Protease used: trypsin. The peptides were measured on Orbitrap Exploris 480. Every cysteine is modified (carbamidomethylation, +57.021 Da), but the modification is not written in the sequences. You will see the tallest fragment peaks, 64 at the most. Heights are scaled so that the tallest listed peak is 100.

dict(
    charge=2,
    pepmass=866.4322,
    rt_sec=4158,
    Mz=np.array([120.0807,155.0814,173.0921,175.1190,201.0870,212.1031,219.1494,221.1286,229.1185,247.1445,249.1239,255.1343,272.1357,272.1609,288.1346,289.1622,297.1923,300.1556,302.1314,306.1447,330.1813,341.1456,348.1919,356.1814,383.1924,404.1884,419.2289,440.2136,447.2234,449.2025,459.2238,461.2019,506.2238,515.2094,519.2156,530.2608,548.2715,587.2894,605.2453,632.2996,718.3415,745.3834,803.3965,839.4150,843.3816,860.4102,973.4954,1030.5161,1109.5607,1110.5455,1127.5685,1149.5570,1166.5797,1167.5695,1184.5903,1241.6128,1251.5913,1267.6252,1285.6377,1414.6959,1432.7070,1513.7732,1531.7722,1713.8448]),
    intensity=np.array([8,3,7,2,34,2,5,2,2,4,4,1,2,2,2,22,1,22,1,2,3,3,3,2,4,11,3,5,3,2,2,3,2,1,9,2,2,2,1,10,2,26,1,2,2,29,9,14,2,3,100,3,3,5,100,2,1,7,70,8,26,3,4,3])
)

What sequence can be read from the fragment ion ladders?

Neutral mass 1730.850 Da (precursor m/z 866.4322, 2+).

From a start of water plus a proton (19.018), the y ions read from the C-terminal end:
y1 175.1190: +156.1012 = R
y2 289.1622: +114.0432 = N
y3 404.1884: +115.0262 = D
y4 519.2156: +115.0272 = D
y5 632.2996: +113.0840 = L/I
y6 745.3834: +113.0838 = L/I
y7 860.4102: +115.0268 = D
y8 973.4954: +113.0852 = L/I
y9 1030.5161: +57.0207 = G
y10 1127.5685: +97.0524 = P
y11 1184.5903: +57.0218 = G
y12 1285.6377: +101.0474 = T
y13 1432.7070: +147.0693 = F
y14 1531.7722: +99.0652 = V
The gap from the last y ion to the whole peptide (MH+) is 200.08, which corresponds to a gap that could be A + E

b series, read from the N-terminus, beginning at a proton (1.007):
b2 201.0870: +200.0797 = a gap that could be A + E
b3 300.1556: +99.0686 = V
b4 447.2234: +147.0678 = F
b5 548.2715: +101.0481 = T

Putting the steps together: {200.0797}VFTGPGLDLLDDNR. This is not a full sequence. Read L as L or I.

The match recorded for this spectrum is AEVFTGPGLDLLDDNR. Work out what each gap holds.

200.0797 Da is AE, whose residues add up to 200.080.
Peptide mass: 1730.848 Da (calculated).

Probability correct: 0.99
Peak labels: {"y10": 1127.57, "y11": 1184.59, "y12": 1285.64, "b2": 201.09, "y7": 860.41, "y13": 1432.71, "y6": 745.38, "b3": 300.16, "y2": 289.16, "y9": 1030.52, "y3": 404.19, "y5": 632.30, "y8": 973.50, "y4": 519.22, "y13-H2O": 1414.70, "imm F": 120.08, "a2": 173.09, "y12-H2O": 1267.63, "y11-NH3": 1167.57, "int. VF-CO": 219.15, "int. PGLD": 383.19, "int. FT": 249.12, "int. VF": 247.14, "y14": 1531.77, "y10-NH3": 1110.55, "a4": 419.23, "y14-H2O": 1513.77, "int. GP": 155.08, "int. VFT-H2O": 330.18, "int. VFT": 348.19, "y11-H2O": 1166.58, "b4": 447.22, "b5": 548.27, "y7-NH3": 843.38, "a3": 272.16, "int. EV": 229.12, "y1": 175.12, "y10-H2O": 1109.56, "int. FT-CO": 221.13, "int. FTG-H2O": 288.13, "int. GPG": 212.10, "b5-H2O": 530.26, "y2-NH3": 272.14, "int. FTG": 306.14}